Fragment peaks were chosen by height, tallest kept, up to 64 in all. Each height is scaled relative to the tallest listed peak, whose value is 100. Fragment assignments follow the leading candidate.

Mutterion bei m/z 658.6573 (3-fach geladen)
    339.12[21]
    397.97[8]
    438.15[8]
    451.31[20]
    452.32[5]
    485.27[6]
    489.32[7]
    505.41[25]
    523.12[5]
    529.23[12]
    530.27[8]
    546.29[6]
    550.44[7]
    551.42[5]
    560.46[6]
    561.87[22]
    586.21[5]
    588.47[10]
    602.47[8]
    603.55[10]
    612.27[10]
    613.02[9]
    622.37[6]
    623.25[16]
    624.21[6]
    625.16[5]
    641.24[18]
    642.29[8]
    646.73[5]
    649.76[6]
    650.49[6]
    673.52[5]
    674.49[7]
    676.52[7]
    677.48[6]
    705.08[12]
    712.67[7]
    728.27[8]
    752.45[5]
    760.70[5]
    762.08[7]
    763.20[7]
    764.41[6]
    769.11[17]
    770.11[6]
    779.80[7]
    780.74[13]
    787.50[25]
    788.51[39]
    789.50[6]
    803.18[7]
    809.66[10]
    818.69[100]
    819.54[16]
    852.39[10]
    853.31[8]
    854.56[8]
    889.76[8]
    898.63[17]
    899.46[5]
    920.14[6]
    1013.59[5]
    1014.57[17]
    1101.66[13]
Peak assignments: {"b13^2+": 818.69, "b7^2+": 505.41, "b8^2+": 561.87, "y2": 339.12, "b12^2+": 769.11, "b14^2+": 898.63, "y5": 623.25, "b11^2+": 705.08, "b9^2+": 612.27, "b13-H2O^2+": 809.66, "y7": 852.39, "b9-H2O^2+": 603.55, "y3": 438.15, "b10^2+": 676.52, "b3": 546.29, "y5 isotope": 624.21}
Top hit: (tmtpro)-GALMANFLTQGQVC(cam)C(cam)
Reliability: probable
Mass error: +0.4 ppm
Bond coverage: 9 of 14
Protein match: 4-trimethylaminobutyraldehyde dehydrogenase (ALDH9A1, P49189)
Taxon: Homo sapiens
Specificity: one end was not made by the enzyme
Order not fixed by the main ion series: G1-L3, M4-F7

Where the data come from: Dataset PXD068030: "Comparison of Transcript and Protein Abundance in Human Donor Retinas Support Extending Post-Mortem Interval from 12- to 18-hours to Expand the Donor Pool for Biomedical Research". In terms of species, the sample is from Homo sapiens. Sample details: material: retina (macular punch inferior to fovea); mixed in multiplex: post-mortem interval 12 h and 18 h, 7 donors; fraction: high pH fraction 32% acetonitrile. The enzyme used for digestion was trypsin. MS instrument: Orbitrap Eclipse | fragmentation: CID. Expect fragment mass errors of up to 0.5 m/z.